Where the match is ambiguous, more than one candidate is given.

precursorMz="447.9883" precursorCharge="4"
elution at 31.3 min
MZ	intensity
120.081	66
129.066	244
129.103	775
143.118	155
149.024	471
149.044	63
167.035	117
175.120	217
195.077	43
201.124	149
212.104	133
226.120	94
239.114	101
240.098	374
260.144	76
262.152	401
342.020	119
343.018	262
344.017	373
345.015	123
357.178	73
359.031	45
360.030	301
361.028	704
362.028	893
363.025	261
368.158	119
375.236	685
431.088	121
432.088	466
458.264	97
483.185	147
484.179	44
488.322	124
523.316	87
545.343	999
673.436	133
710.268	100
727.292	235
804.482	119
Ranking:
* QQEDKDIQMKGIISR	99%
Modifications: none
Chemical formula: C74H129N23O26S
Calculated mass: 1787.9200 Da
Precursor error: +2.3 ppm
Cleavages seen: 8 of 14
Neutral mass: 1787.924 Da
Ions assigned: 175.120 = y1; 239.114 = b2-H2O; 240.098 = b2-NH3; 262.152 = y2; 357.178 = int(DIQ); 368.158 = b3-H2O; 375.236 = y3; 458.264 = y8-NH3 2+; 483.185 = b4-H2O; 488.322 = y4; 523.316 = y9 2+; 545.343 = y5; 673.436 = y6; 727.292 = b6-NH3; 804.482 = y7

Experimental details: Material from Homo sapiens was analysed. The digestion used trypsin. Ions fragmented via HCD.